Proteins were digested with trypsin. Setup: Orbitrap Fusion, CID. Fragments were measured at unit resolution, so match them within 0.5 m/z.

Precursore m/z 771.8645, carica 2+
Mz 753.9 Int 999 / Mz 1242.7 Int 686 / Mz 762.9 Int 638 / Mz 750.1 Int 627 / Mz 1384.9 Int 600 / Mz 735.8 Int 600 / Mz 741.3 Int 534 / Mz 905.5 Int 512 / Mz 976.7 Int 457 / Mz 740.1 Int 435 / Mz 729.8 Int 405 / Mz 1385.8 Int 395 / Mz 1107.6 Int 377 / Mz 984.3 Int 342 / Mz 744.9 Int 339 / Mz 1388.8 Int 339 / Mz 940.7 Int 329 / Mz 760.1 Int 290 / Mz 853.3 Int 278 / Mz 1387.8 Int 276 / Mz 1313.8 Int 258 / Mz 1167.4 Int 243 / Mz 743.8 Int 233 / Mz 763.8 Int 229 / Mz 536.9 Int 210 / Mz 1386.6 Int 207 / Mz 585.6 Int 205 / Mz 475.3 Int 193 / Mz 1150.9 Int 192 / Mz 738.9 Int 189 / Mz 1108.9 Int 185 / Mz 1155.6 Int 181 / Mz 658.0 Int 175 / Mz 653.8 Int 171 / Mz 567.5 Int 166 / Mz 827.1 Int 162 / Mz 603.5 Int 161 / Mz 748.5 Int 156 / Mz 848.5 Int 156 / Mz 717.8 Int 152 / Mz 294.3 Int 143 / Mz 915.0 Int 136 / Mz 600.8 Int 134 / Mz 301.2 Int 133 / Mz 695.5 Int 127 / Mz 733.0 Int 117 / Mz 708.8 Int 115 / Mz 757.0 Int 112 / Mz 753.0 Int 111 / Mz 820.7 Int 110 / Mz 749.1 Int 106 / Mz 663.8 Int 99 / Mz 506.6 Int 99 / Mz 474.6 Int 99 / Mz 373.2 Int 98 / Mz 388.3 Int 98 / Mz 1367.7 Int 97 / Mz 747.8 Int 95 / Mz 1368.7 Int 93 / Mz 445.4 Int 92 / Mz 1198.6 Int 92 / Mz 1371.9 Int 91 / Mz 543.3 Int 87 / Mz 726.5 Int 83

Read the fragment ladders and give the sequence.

The precursor appears at m/z 771.8645 with charge 2+; its neutral mass is 1541.714 Da.

y series, read from the C-terminus, beginning at water plus a proton (19.018):
y(n) 567.5: +548.5 = a stretch of undetermined residues
y(n) 695.5: +128.0 = a gap consistent with Q, or A + G
y(n) 853.3: +157.8 = a gap consistent with A + S, or G + T
y(n) 940.7: +87.4 = S
y(n) 1155.6: +214.9 = a gap consistent with N + T, or Q + S
y(n) 1242.7: +87.1 = S
Difference between MH+ and the last y ion: 300.0 = A with the terminal +229.16

b ladder from the N-terminus, baseline proton = 1.007:
b1 301.2: +300.2 = A with the terminal +229.16
b2 388.3: +87.1 = S
b3 475.3: +87.0 = S
b4 603.5: +128.2 = Q
b(n) 848.5: +245.0 = a gap consistent with M + N
b(n) 905.5: +57.0 = G
b(n) 976.7: +71.2 = A
b(n) 1107.6: +130.9 = M
Delta (MH+ - H2O - last b): 417.1 = a stretch of undetermined residues

What the steps support is (tmt)-ASSQS[157.8]GAM[417.1]; they leave the rest open.

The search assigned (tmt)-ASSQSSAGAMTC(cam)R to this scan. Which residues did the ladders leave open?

- SA: calculated 158.069, observed 157.8
- TC(cam)R: calculated 417.179, observed 417.1
Whole peptide: calculated 1541.713 Da, measured 1541.714.

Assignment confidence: 99%
Fragment ions: [(301.2, "b1"), (388.3, "b2"), (475.3, "b3"), (567.5, "y4"), (585.6, "b4-H2O"), (603.5, "b4"), (695.5, "y6"), (748.5, "y7-H2O"), (762.9, "parent-H2O 2+"), (848.5, "b7"), (853.3, "y8"), (905.5, "b8"), (940.7, "y9"), (976.7, "b9"), (1107.6, "b10"), (1155.6, "y11"), (1242.7, "y12")]